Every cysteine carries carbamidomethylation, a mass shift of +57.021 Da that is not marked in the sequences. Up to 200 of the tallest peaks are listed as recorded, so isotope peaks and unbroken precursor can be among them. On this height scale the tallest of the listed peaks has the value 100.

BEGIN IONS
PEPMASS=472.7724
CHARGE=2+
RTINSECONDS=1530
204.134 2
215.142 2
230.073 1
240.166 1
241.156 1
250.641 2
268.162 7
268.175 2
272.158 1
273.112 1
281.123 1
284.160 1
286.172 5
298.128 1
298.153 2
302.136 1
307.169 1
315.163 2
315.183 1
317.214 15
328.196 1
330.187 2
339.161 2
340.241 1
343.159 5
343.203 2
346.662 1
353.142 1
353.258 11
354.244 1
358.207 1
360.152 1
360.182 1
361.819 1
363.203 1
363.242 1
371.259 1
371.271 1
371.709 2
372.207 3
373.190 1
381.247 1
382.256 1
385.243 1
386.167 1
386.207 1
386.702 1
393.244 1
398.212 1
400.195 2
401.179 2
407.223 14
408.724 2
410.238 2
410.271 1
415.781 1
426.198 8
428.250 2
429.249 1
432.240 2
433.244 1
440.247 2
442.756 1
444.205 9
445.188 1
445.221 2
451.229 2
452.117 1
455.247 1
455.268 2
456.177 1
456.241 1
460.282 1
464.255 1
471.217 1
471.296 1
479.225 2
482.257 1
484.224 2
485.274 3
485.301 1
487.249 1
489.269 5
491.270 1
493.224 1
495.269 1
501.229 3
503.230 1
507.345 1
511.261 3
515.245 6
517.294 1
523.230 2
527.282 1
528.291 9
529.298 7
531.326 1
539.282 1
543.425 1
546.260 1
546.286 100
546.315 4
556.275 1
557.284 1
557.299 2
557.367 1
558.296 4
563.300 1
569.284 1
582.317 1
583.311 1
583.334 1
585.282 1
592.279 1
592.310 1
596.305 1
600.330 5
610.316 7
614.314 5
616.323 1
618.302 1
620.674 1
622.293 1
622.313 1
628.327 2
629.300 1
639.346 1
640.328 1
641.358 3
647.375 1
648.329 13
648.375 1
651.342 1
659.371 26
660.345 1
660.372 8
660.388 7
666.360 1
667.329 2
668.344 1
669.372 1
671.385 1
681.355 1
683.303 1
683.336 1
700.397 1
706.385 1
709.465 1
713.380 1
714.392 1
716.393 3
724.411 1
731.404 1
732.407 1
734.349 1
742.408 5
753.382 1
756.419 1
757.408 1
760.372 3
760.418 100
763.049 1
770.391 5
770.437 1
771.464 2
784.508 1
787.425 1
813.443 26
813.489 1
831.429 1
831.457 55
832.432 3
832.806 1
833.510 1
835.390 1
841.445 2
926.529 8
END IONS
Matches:
1. IATLGGDIGK	99%
Mods: none
Elemental formula: C41H73N11O14
Calculated monoisotopic mass: 943.5338 Da
Explained intensity: 60%
Backbone bonds with an ion: 8 of 9
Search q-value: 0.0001
Protein's organism: Caulobacter vibrioides
Measured neutral mass: 943.530 Da
Termini: one end was not made by the enzyme
Ions assigned: 204.134 -> y2; 268.162 -> b3-18; 272.158 -> int. TLG; 286.172 -> b3; 317.214 -> y3; 330.187 -> y7^2; 343.159 -> int. LGGD; 371.709 -> y8-18^2; 372.207 -> y8-17^2; 381.247 -> b4-18; 407.223 -> y9-18^2; 432.240 -> y4; 433.244 -> y4 iso1; 464.255 -> parent-17^2; 489.269 -> y5; 546.286 -> y6; 600.330 -> a7; 610.316 -> b7-18; 628.327 -> b7; 641.358 -> y7-18; 659.371 -> y7; 660.372 -> y7 iso1; 742.408 -> y8-18; 760.418 -> y8; 813.443 -> y9-18; 831.457 -> y9

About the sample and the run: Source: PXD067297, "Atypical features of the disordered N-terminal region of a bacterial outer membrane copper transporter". Sample species: Caulobacter vibrioides NA1000. Recorded for this sample: strain: NA1000; medium: PYE. Digest: trypsin. The peptides were measured on timsTOF Pro.